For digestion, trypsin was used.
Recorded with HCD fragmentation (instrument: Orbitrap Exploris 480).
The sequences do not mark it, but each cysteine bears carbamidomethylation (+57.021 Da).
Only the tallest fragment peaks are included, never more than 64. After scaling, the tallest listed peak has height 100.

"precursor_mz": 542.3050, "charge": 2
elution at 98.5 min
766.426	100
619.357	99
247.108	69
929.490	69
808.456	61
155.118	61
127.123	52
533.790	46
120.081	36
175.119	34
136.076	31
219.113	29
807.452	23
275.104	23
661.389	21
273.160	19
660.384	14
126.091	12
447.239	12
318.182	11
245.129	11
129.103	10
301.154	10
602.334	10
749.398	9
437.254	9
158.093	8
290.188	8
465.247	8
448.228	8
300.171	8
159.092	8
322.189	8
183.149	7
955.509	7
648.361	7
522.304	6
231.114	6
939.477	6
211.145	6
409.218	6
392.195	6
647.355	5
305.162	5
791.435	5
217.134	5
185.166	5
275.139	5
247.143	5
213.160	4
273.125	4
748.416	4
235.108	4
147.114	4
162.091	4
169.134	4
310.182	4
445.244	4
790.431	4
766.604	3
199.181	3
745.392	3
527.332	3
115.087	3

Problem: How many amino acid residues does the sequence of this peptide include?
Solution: Its length is 8 residues.

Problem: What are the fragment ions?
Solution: y1 +R = 175.12 | y2 +F = 322.19 | y3 +S = 409.22 | y4 +L = 522.30 | y5 +P = 619.36 | y5++ = 310.18 | y6 +F = 766.43 | y7 +Y = 929.49 | b1 +[Delta:H(2)C(2)]-K = 155.12 | b2 +Y = 318.18 | b3 +F = 465.25 | y1-NH3 = 158.09 | y2-NH3 = 305.16 | y3-NH3 = 392.20 | y5-NH3 = 602.33 | y6-H2O = 748.42 | y6-NH3 = 749.40 | b2-H2O = 300.17 | b2-NH3 = 301.15 | b3-H2O = 447.24 | b3-NH3 = 448.23 | b6-NH3 = 745.39 | a1 = 127.12 | a2 = 290.19 | a3 = 437.25 | precursor-NH3++ = 533.79 | internal-PL-CO = 183.15 | internal-PL = 211.15 | internal-FP-CO = 217.13 | internal-SF = 235.11 | internal-FP = 245.13 | internal-FPLS = 445.24 | immonium F = 120.08 | immonium Y = 136.08

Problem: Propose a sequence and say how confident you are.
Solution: [Delta:H(2)C(2)]-KYFPLSFR, 90%

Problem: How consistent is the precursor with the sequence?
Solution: Theoretical m/z 542.3029; mass error +3.8 ppm.

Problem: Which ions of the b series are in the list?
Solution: b1, b2 and b3.

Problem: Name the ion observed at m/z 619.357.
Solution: m/z 619.357 is assigned as y5, that is, the last 5 residues (PLSFR), charge 1+.

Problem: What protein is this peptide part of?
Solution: Low molecular mass lipoprotein PBMHP-12 (P09335), residues 98 to 105; it is shared, with other genes numbering 1.